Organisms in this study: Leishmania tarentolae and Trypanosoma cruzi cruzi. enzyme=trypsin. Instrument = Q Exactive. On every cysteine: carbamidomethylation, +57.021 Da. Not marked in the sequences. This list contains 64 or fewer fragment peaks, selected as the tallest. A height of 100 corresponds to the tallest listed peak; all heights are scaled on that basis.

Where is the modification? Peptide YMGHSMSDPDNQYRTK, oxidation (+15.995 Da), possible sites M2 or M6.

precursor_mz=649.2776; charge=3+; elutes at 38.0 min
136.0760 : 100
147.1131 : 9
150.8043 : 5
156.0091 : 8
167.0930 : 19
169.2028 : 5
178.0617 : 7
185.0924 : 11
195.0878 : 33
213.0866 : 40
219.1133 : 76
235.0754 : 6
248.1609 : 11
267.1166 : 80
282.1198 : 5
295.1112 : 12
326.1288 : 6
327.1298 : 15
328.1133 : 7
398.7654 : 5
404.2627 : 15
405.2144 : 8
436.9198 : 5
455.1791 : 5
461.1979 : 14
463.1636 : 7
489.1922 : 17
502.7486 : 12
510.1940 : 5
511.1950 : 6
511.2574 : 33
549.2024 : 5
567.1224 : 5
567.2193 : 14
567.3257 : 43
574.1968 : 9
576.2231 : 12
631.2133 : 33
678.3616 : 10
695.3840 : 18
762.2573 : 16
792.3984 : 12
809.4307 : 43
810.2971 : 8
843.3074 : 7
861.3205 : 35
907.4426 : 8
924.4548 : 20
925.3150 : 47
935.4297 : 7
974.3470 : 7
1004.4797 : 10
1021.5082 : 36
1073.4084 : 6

It is M6, and not M2, that fits b2 at 295.1112, b4 at 489.1922 and b5 at 576.2231. The residue carrying it is M6: YMGHSM[Oxidation]SDPDNQYRTK.

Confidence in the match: firm
Peak labels:
imm. Y	136.0760
a2	267.1166
b8	925.3150
y6	809.4307
y4	567.3257
internal-DP	213.0866
y8	1021.5082
b8-CH4SO	861.3205
y8 2+	511.2574
internal-GH	195.0878
y7	924.4548
internal-GH-CO	167.0930
y5	695.3840
b4	489.1922
internal-PDN	327.1298
y3	404.2627
a4	461.1979
b2	295.1112
y6-NH3	792.3984
y8-NH3 2+	502.7486
b5	576.2231
internal-DP-CO	185.0924
y2	248.1609
y5-NH3	678.3616
y8-NH3	1004.4797
y1	147.1131
y6 2+	405.2144
b7	810.2971
internal-DPD	328.1133
b8 2+	463.1636
internal-SM[Oxidation]	235.0754
internal-MGH	326.1288
internal-GHS	282.1198